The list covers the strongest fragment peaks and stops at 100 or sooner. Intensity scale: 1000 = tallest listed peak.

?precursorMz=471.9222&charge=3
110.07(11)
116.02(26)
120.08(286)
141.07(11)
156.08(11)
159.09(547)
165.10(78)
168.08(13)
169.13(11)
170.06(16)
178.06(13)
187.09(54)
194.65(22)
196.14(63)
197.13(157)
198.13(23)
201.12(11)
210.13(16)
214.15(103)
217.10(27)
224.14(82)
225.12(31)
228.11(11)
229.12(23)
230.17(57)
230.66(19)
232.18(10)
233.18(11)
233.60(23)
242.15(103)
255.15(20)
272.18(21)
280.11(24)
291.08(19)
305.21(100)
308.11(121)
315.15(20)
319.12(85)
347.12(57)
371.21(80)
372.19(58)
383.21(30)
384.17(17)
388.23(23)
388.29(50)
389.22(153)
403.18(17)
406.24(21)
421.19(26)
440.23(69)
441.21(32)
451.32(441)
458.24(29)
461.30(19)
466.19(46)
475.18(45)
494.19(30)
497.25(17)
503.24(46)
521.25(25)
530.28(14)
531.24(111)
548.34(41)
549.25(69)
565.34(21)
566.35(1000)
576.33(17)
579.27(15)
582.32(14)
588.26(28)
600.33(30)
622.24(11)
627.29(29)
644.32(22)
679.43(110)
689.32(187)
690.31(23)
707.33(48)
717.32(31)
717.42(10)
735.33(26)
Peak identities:
* 451.32 = y1+
* 566.35 = y2+
* 679.43 = y3+
* 242.15 = b2+
* 389.22 = b3+
* 549.25 = b4+
* 735.33 = b5+
* 548.34 = y2-H2O+
* 224.14 = b2-H2O+
* 225.12 = b2-NH3+
* 371.21 = b3-H2O+
* 372.19 = b3-NH3+
* 531.24 = b4-H2O+
* 717.32 = b5-H2O+
* 214.15 = a2+
* 521.25 = a4+
* 707.33 = a5+
* 201.12 = internal ID-CO
* 229.12 = internal ID
* 280.11 = internal FC[Carbamidomethyl]-CO
* 308.11 = internal FC[Carbamidomethyl]
* 319.12 = internal C[Carbamidomethyl]W-CO
* 347.12 = internal C[Carbamidomethyl]W
* 421.19 = internal LFC[Carbamidomethyl]
* 494.19 = internal FC[Carbamidomethyl]W
* 120.08 = Imm-F
* 159.09 = Imm-W
* 305.21 = cleaved tag
Interpretation: QLFC[Carbamidomethyl]WIDK[TMTpro]
Probability correct: 50%
Other candidates: QLFC[Carbamidomethyl]WLDK[TMTpro] (50%)

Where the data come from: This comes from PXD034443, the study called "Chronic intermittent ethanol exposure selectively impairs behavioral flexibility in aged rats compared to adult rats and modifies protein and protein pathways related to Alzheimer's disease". Sample from Rattus norvegicus. Conditions of this sample: material: hippocampus; time: young adult (8 weeks old at start); tmt mix: ethanol gavage and water gavage rats; fraction: 9. Enzyme used for proteolysis: trypsin. Tandem mass spectra were obtained on Q Exactive HF.